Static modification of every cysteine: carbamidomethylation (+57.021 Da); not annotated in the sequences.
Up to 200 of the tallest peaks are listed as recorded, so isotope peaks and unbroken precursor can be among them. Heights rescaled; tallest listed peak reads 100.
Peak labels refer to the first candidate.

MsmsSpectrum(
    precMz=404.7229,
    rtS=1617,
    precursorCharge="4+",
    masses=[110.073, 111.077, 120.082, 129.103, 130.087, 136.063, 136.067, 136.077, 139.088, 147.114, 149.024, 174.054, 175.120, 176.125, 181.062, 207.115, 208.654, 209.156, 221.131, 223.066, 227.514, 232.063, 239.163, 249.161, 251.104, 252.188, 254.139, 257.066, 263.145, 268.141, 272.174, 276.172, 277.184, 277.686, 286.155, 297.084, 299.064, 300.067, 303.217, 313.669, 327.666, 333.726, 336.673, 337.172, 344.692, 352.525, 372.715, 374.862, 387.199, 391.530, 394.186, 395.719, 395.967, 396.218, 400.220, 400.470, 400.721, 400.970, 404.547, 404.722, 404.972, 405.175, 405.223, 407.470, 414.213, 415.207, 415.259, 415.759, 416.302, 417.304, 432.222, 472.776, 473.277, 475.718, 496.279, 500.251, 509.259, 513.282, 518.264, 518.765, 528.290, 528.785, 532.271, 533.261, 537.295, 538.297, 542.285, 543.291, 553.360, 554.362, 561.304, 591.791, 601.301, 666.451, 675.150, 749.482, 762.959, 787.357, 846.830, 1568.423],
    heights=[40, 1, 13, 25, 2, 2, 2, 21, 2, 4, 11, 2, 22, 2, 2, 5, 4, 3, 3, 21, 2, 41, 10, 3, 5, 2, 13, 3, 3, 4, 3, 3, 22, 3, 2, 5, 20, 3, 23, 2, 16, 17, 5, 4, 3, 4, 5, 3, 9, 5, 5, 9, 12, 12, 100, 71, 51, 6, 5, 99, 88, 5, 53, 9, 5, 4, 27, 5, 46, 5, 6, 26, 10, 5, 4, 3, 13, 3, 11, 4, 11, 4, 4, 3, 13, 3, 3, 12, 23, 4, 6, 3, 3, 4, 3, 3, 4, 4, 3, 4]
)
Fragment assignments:
m/z 110.073: Imm-H
m/z 111.077: Imm-H M+1
m/z 136.077: Imm-Y
m/z 175.120: y1
m/z 176.125: y1 M+1
m/z 208.654: y3++
m/z 263.145: b4-H2O++
m/z 268.141: b2-H2O
m/z 277.184: y4++
m/z 277.686: y4++ M+1
m/z 286.155: b2
m/z 303.217: y2
m/z 327.666: b5-H2O++
m/z 333.726: y5++
m/z 336.673: b5++
m/z 387.199: a3
m/z 394.186: b6++
m/z 400.220: precursor-H2O++++
m/z 400.470: precursor-NH3++++
m/z 400.721: precursor-NH3++++ M+1
m/z 400.970: precursor-NH3++++ M+2
m/z 404.722: precursor++++
m/z 404.972: precursor++++ M+1
m/z 405.223: precursor++++ M+2
m/z 415.259: y6++
m/z 415.759: y6++ M+1
m/z 416.302: y3
m/z 417.304: y3 M+1
m/z 472.776: y7++
m/z 473.277: y7++ M+1
m/z 475.718: b7++
m/z 496.279: y11+++
m/z 528.290: y8-H2O++
m/z 528.785: y8-NH3++
m/z 537.295: y8++
m/z 543.291: b4
m/z 553.360: y4
m/z 554.362: y4 M+1
m/z 591.791: b9-H2O++
m/z 666.451: y5
m/z 787.357: b6
Proposed peptides: {"EREKEDYLHLKR": 0.99}
Backbone bonds with an ion: 10 of 11
Organism: Homo sapiens
Precursor neutral mass: 1614.862 Da
Order not fixed by the main ion series: E3-K4

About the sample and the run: The sample is from Homo sapiens. Enzyme used for proteolysis: trypsin. For these spectra the fragmentation method was HCD.